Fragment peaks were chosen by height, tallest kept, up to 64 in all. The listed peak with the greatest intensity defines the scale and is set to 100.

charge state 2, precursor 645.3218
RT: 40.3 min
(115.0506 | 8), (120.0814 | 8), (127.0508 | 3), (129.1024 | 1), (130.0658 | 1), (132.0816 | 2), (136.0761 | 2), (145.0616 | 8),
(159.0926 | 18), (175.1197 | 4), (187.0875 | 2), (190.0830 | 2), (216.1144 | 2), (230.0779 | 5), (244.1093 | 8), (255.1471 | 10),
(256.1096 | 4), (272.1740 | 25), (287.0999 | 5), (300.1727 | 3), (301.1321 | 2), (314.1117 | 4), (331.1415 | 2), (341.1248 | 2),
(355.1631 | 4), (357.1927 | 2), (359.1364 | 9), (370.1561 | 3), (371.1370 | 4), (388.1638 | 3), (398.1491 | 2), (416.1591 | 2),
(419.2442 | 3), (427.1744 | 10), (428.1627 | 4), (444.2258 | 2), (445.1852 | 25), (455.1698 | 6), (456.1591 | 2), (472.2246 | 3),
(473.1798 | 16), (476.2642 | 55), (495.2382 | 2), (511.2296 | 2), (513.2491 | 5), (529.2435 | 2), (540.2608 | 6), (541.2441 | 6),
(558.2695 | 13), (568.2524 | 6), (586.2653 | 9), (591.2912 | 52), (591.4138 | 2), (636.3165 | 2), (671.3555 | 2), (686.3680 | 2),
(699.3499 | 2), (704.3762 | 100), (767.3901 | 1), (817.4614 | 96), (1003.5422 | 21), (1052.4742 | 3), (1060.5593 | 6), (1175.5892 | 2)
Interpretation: GGN[Deamidated]GWLLDGFPR (99%)
Modifications: deamidation on N3
Formula: C59H84N16O17
Calculated mass: 1288.6200 Da
Backbone bonds with an ion: 10 of 11
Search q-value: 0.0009
Protein match: Adenylate kinase (adk, A0A4P6I2T3)
Protein positions: 76-87
Order taken from the database: none
Ion assignments: b2 115.05, immonium F 120.08, immonium W 159.09, y1 175.12, internal GW-28 216.11, b3 230.08, internal GW 244.11, y2-17 255.15, y2 272.17, b4 287.10, internal WL 300.17, internal GWL 357.19, internal N[Deamidated]GW 359.14, internal GN[Deamidated]GW 416.16, y3 419.24, a5 445.19, b5-18 455.17, internal N[Deamidated]GWL 472.22, b5 473.18, y4 476.26, a6 558.27, b6-18 568.25, b6 586.27, y5 591.29, p-18^2 636.32, a7 671.36, y6-18 686.37, b7 699.35, y6 704.38, y7 817.46, y8 1003.54, y9 1060.56, y10 1175.59

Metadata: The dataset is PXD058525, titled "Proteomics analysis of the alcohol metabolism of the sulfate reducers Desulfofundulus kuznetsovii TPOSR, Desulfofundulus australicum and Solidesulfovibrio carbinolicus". Sample details: material: cells; genotype: wild type; treatment: electron donor: methanol; dose: 20 mM; medium: sulfate basal medium with cobalt and vitamin B12; time: mid-exponential phase. Proteolytic enzyme: trypsin. Instrument = Orbitrap Exploris 480; fragmentation = HCD.